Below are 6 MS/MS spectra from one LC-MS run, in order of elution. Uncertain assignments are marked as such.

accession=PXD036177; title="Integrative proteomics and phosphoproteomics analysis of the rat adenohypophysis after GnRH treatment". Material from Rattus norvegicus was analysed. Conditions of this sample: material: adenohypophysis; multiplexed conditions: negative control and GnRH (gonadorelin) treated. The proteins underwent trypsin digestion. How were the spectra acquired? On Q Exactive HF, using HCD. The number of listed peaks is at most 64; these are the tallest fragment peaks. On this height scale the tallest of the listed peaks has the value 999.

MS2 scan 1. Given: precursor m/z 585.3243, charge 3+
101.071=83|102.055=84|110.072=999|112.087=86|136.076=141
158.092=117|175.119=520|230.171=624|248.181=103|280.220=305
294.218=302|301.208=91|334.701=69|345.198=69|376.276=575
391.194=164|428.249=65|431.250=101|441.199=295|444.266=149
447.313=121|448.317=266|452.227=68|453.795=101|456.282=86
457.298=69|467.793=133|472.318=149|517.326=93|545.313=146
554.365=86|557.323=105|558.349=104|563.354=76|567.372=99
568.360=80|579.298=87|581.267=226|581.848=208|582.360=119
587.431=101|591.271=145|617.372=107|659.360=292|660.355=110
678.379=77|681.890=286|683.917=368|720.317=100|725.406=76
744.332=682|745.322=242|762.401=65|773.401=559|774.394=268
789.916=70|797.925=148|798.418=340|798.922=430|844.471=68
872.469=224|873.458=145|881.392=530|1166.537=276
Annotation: y1 +R 175.119 | y3 +SE 391.194 | y5 +AE 591.271 | y6 +E 720.317 | y10 1166.537 | b1 +[+229.1629]-K[+229.1629] 587.431 | b1 2+ 294.218 | b4 2+ +PSY 467.793 | b5 2+ +V 517.326 | b6 2+ +E 581.848 | b7 2+ +A 617.372 | b8 2+ +E 681.890 | b9 2+ +S 725.406 | b10 2+ +E 789.916 | y1-NH3 158.092 | immonium E 102.055 | immonium R-NH3 112.087 | immonium Y 136.076 | whole tag 230.171
Proposed sequence: [+229.1629]-K[+229.1629]PSYVEAESER isolated at M+1
Confidence: near certain
Next best: none found
Modified residues: a TMT 6/10/11-plex tag on the N-terminus and a TMT 6/10/11-plex tag on K1; Calculated monoisotopic mass: 1751.9460 Da

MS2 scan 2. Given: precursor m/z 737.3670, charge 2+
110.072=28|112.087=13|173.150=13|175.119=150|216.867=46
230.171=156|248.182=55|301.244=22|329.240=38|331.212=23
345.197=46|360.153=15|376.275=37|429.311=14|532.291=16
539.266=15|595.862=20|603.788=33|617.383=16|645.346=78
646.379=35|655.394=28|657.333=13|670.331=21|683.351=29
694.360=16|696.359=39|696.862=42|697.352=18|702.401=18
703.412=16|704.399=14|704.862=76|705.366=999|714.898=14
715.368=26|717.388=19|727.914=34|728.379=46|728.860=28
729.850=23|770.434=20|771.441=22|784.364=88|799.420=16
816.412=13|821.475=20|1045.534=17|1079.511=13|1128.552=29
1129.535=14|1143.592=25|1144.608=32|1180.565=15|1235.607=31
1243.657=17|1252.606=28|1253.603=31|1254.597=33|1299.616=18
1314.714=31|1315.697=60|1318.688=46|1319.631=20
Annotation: none
Proposed sequence: unknown

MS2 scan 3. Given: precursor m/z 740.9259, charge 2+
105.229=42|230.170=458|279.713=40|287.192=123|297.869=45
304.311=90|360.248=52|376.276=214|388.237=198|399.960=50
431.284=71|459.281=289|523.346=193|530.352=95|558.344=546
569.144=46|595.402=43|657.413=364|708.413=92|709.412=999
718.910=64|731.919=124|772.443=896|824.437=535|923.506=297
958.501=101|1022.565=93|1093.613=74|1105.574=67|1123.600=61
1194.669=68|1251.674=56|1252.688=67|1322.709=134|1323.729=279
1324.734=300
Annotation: y1 +K[+229.1629] 376.276 | y2 +F 523.346 | y4 +GE 709.412 | y5 +N[+0.9840] 824.437 | y6 +V 923.506 | y7 +V 1022.565 | y8 +A 1093.613 | y9 +T 1194.669 | b1 +[+229.1629]-G 287.192 | b2 +T 388.237 | b3 +A 459.281 | b4 +V 558.344 | b5 +V 657.413 | b6 +N[+0.9840] 772.443 | b8 +GE 958.501 | b9 +F 1105.574 | a2 360.248 | a3 431.284 | a4 530.352 | p-H2O 2+ 731.919 | whole tag 230.170
Proposed sequence: [+229.1629]-GTAVVN[+0.9840]GEFK[+229.1629]
Confidence: near certain
Next best: none found
Modified residues: a TMT 6/10/11-plex tag on the N-terminus, deamidation on N6 and a TMT 6/10/11-plex tag on K10; Calculated monoisotopic mass: 1479.8339 Da

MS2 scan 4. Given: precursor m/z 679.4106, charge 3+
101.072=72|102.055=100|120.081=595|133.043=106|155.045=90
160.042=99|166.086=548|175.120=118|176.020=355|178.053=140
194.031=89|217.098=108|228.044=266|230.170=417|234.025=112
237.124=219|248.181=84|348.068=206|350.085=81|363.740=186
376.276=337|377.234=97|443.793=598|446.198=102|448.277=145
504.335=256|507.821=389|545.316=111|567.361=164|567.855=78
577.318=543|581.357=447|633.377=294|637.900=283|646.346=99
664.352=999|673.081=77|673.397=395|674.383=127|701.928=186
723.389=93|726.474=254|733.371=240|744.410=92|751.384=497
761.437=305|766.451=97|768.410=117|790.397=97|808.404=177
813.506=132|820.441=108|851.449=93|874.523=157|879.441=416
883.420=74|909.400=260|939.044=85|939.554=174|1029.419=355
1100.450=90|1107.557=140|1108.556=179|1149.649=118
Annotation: y1 +K[+229.1629] 376.276 | y2 +Q 504.335 | y3 +E 633.377 | y4 +Q 761.437 | y5 +L 874.523 | y7 +QF 1149.649 | b4 2+ 443.793 | b5 2+ +Q 507.821 | b6 2+ +F 581.357 | b7 2+ +L 637.900 | b8 2+ +Q 701.928 | b9 2+ +E 766.451 | y4-NH3 744.410 | p-H2O 3+ 673.081 | p-NH3 3+ 673.397 | immonium Q 101.072 | immonium E 102.055 | immonium F 120.081 | whole tag 230.170
Proposed sequence: [+229.1629]-K[+229.1629]LADQFLQEQK[+229.1629] isolated at M+1
Confidence: near certain
Next best: none found
Modified residues: a TMT 6/10/11-plex tag on the N-terminus, a TMT 6/10/11-plex tag on K1 and a TMT 6/10/11-plex tag on K11; Calculated monoisotopic mass: 2034.2082 Da

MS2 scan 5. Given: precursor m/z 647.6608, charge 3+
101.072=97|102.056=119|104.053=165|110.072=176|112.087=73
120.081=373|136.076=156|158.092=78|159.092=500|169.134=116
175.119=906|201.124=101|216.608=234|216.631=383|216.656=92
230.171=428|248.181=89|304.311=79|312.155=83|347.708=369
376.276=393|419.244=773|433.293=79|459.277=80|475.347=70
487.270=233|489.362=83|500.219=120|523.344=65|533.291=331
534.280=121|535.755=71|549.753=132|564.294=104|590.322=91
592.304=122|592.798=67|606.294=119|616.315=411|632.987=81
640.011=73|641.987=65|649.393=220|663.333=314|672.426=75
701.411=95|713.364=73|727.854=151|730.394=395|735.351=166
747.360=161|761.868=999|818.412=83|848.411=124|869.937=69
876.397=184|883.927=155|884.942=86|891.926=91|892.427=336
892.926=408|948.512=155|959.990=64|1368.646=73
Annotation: none
Proposed sequence: none found

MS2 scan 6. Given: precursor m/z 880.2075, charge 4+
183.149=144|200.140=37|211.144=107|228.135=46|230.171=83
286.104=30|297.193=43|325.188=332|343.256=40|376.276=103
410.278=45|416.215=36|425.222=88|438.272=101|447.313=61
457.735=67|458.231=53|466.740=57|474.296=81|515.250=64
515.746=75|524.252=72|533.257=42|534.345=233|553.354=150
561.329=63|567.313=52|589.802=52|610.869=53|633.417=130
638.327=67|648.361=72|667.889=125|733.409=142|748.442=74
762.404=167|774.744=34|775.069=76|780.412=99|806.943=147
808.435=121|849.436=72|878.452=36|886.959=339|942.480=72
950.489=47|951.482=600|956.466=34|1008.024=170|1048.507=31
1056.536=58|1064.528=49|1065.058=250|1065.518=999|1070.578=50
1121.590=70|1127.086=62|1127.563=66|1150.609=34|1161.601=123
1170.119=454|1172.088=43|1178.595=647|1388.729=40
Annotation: y1 +K[+229.1629] 376.276 | y2 +A 447.313 | y3 +S 534.345 | y4 +V 633.417 | y5 +D 748.442 | y6 2+ +K[+229.1629] 553.354 | y7 2+ +D 610.869 | y8 2+ +N 667.889 | y9 2+ +M 733.409 | y10 2+ +F 806.943 | y11 2+ +C[+57.0215] 886.959 | y12 2+ +E 951.482 | y13 2+ +I 1008.024 | y15 2+ +LN 1121.590 | y16 2+ +P 1170.119 | y16 3+ 780.412 | b1 +[+229.1629]-L 343.256 | b2 +M 474.296 | b3 +S 561.329 | b4 +S 648.361 | b5 +N 762.404 | b6 +S 849.436 | b7 +T 950.489 | b8 +D 1065.518 | b9 +L 1178.595 | b11 +PL 1388.729 | y11-NH3 2+ 878.452 | y12-H2O 2+ 942.480 | y14-NH3 2+ 1056.536 | y16-NH3 2+ 1161.601 | int(LP-CO) 183.149 | int(LN-CO) 200.140 | int(LP) 211.144 | int(LN) 228.135 | int(PLN) 325.188 | int(LPLN) 438.272 | int(PLNIE) 567.313 | whole tag 230.171
Proposed sequence: [+229.1629]-LMSSNSTDLPLNIEC[+57.0215]FMNDK[+229.1629]DVSAK[+229.1629] isolated at M+1
Confidence: near certain
Next best: none found
Modified residues: a TMT 6/10/11-plex tag on the N-terminus, carbamidomethylation on C15, a TMT 6/10/11-plex tag on K20 and a TMT 6/10/11-plex tag on K25; Calculated monoisotopic mass: 3515.7919 Da